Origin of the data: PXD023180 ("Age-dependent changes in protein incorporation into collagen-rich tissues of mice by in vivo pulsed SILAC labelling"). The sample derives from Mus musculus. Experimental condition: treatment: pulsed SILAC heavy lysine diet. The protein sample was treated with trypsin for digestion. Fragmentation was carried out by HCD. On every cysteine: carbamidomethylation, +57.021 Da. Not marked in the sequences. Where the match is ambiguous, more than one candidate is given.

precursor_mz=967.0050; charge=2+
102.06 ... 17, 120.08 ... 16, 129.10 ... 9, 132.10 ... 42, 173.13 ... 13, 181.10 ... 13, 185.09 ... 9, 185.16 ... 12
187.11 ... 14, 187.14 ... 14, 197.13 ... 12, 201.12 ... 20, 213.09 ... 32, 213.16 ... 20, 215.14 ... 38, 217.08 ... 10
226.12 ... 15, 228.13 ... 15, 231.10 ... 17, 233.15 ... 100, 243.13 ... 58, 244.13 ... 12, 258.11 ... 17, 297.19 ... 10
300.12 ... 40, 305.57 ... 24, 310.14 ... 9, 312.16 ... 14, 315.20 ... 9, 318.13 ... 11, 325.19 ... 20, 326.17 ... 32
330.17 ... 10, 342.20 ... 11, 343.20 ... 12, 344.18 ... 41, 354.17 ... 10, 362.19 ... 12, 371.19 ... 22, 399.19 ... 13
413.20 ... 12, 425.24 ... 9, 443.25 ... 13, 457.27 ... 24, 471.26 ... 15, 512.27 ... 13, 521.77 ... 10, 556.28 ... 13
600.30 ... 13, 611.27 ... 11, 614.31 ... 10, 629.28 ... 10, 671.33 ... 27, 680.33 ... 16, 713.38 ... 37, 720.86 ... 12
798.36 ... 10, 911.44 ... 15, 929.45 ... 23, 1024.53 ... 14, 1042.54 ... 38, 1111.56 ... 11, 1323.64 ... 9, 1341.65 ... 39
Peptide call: VGSVQELSELSETVLETL [confident, 99%]
Mods: none
Calculated mass: 1931.9939 Da
Mass error: +0.8 ppm
Intensity explained: 74%
Taxon: Mus musculus
Precursor neutral mass: 1931.995 Da
Peptide ends: one end was not made by the enzyme
Labelled peaks:
E immonium: 102.06
a2: 129.10
y1: 132.10
int(LS-CO): 173.13
int(VL-CO): 185.16
int(SV): 187.11
int(LS): 201.12
int(ET-H2O): 213.09
int(VL): 213.16
y2-H2O: 215.14
int(SE): 217.08
b3-H2O: 226.12
int(VQ): 228.13
int(ET): 231.10
y2: 233.15
int(EL): 243.13
b3: 244.13
int(QE): 258.11
int(SET-H2O): 300.12
int(ELS-H2O): 312.16
a4: 315.20
int(SET): 318.13
b4-H2O: 325.19
int(ELS): 330.17
int(VLE): 342.20
b4: 343.20
y3-H2O: 344.18
y3: 362.19
int(QEL): 371.19
int(LSEL): 443.25
y4-H2O: 457.27
b5: 471.26
b6: 600.30
b7: 713.38
b9-H2O: 911.44
b9: 929.45
b10-H2O: 1024.53
b10: 1042.54
b11-H2O: 1111.56
b13-H2O: 1341.65